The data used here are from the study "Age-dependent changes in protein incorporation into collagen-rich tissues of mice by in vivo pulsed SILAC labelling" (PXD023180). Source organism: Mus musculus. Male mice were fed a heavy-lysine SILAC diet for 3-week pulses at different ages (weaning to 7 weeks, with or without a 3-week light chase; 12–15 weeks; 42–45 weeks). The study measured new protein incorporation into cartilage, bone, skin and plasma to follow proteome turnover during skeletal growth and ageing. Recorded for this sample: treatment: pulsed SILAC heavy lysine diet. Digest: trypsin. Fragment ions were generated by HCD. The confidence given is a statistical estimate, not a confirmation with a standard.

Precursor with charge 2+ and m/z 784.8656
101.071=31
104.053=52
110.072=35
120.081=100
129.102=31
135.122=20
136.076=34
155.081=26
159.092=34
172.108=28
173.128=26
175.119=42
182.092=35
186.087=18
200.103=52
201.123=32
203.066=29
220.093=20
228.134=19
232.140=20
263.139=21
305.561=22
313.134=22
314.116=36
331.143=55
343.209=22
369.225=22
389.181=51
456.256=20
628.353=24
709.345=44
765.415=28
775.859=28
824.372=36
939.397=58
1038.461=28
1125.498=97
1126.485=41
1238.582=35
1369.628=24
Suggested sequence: QAMLSVDDC[Carbamidomethyl]FGLGR
Confidence: 0.99
Intensity explained: 64%; Bond coverage: 9 of 13; Protein's organism: Mus musculus; Peptide ends: one end was not made by the enzyme
Identified fragments:
m/z 120.08: imm(F)
m/z 1125.50: y10
m/z 939.40: y8
m/z 331.14: b3
m/z 200.10: b2
m/z 104.05: imm(M)
m/z 709.35: y6
m/z 175.12: y1
m/z 824.37: y7
m/z 314.12: b3-NH3
m/z 1238.58: y11
m/z 182.09: b2-H2O
m/z 201.12: internal LS
m/z 101.07: a1
m/z 172.11: a2
m/z 1038.46: y9
m/z 775.86: prec-H2O²⁺
m/z 173.13: internal LS-CO
m/z 1369.63: y12
m/z 313.13: b3-H2O
m/z 232.14: y2
m/z 228.13: internal GLG